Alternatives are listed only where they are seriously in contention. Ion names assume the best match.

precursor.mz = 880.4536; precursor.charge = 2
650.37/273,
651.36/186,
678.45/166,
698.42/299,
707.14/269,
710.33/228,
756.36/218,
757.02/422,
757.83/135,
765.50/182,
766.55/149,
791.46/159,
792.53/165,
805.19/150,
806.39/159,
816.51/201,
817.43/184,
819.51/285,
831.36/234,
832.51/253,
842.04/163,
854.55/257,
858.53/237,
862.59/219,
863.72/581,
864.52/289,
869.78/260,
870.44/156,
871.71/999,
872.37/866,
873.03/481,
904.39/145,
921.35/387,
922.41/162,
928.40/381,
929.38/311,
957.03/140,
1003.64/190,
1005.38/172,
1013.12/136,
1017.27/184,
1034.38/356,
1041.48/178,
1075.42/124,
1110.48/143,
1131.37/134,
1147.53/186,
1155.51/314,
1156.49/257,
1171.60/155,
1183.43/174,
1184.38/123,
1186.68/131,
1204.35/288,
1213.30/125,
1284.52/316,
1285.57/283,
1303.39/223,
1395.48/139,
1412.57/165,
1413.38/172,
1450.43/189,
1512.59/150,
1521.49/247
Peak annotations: 650.37 = y5; 756.36 = y12++; 871.71 = precursor-H2O++; 872.37 = precursor-NH3++; 928.40 = y7; 1041.48 = y8; 1110.48 = b9; 1155.51 = y9; 1156.49 = y9 isotope; 1284.52 = y10; 1285.57 = y10 isotope; 1412.57 = y11; 1413.38 = y11 isotope
Sequences that fit:
* TFVQENIYDEFVKK [90%]
PTMs: none; Formula: C82H122N18O25; Theoretical neutral mass: 1758.8829 Da; Precursor error: +5.6 ppm; Intensity explained: 29%; Bonds covered: 7 of 13; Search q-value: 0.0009; From protein: Aldehyde dehydrogenase domain-containing protein (BEMITA_LOCUS203, A0AAI8Y605); Location: 299-312; Protein's organism: Bemisia tabaci; Measured neutral mass: 1758.893 Da

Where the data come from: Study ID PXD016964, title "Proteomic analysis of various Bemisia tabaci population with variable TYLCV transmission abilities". The sample was obtained from Bemisia tabaci. Adults ground in liquid nitrogen, TCA-acetone precipitation, urea solubilisation, DTT reduction, MMTS blocking, trypsin digestion, SPE desalting; nanoLC C18 on LTQ Orbitrap Velos, top-10 DDA, triplicate injections with blanks. Digested with trypsin. Tandem mass spectra were obtained on LTQ Orbitrap Velos. Low-resolution MS/MS; allow 0.5 m/z on fragment masses.